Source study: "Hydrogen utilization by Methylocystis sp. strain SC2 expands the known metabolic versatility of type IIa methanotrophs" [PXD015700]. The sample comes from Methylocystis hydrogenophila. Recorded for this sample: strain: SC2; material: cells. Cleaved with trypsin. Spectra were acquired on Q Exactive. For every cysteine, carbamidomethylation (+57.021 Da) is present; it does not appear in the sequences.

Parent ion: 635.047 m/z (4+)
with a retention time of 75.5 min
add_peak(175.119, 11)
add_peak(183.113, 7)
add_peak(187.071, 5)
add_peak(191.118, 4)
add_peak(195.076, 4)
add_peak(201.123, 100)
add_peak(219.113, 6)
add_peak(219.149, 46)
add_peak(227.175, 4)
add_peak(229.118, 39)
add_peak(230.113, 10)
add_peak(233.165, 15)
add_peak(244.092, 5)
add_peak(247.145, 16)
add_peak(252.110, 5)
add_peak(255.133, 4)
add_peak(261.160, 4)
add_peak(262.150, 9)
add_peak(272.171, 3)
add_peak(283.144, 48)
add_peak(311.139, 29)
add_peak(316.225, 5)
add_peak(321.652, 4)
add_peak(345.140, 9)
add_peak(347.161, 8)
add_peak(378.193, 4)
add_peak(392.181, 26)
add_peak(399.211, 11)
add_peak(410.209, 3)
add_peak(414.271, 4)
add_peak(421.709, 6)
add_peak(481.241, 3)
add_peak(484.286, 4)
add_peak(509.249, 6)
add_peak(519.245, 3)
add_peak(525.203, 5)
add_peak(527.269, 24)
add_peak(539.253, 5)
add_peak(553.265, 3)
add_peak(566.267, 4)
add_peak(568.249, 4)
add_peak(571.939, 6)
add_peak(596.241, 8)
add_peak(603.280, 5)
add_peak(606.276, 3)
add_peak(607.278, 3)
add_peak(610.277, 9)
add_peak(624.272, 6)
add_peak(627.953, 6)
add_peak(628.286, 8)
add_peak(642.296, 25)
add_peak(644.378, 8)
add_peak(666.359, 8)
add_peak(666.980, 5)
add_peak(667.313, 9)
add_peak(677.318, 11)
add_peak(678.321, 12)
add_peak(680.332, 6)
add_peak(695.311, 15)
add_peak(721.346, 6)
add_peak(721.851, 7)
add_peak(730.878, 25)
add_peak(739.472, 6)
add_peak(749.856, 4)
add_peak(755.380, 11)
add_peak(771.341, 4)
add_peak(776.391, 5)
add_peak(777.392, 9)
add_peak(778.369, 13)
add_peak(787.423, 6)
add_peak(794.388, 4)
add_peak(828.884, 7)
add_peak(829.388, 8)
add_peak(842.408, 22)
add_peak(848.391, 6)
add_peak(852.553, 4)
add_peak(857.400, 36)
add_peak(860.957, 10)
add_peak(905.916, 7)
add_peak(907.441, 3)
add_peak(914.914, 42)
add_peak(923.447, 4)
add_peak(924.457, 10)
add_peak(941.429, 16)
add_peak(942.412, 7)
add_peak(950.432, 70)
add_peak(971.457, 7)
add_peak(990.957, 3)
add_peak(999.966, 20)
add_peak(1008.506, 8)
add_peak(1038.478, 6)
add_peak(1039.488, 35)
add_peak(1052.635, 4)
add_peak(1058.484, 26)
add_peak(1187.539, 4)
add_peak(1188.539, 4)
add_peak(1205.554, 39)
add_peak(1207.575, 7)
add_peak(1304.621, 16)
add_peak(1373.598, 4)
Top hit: DLYFVADGTGGHVFSESLDQHSR (secure)
PTMs: none; Elemental formula: C111H161N31O38; Monoisotopic mass: 2536.1619 Da; Matched intensity: 70%; Protein match: Endolytic murein transglycosylase (mltG, A0A3G8M9G3); Precursor neutral mass: 2536.159 Da; Residues whose order the peaks leave open: D1-L2
Fragment matches:
* 175.119 = y1
* 262.150 = y2
* 399.211 = y3
* 527.269 = y4
* 642.296 = y5
* 321.652 = y5^2+
* 755.380 = y6
* 378.193 = y6^2+
* 842.408 = y7
* 421.709 = y7^2+
* 971.457 = y8
* 1058.484 = y9
* 1205.554 = y10
* 603.280 = y10^2+
* 1304.621 = y11
* 721.346 = y12^2+
* 749.856 = y13^2+
* 778.369 = y14^2+
* 519.245 = y14^3+
* 828.884 = y15^2+
* 857.400 = y16^2+
* 571.939 = y16^3+
* 914.914 = y17^2+
* 610.277 = y17^3+
* 950.432 = y18^2+
* 999.966 = y19^2+
* 666.980 = y19^3+
* 229.118 = b2
* 392.181 = b3
* 539.253 = b4
* 848.391 = b16^2+
* 255.133 = y4-H2O^2+
* 1187.539 = y10-H2O
* 1188.539 = y10-NH3
* 905.916 = y17-H2O^2+
* 941.429 = y18-H2O^2+
* 990.957 = y19-H2O^2+
* 201.123 = a2
* 187.071 = internal AD
* 219.149 = internal FV-CO
* 244.092 = internal DQ
* 247.145 = internal FV
* 252.110 = internal GGH
* 283.144 = internal YF-CO
* 311.139 = internal YF
* 345.140 = internal ADGT
* 410.209 = internal YFV
* 667.313 = y19^3+ 13C
* 721.851 = y12^2+ 13C
* 829.388 = y15^2+ 13C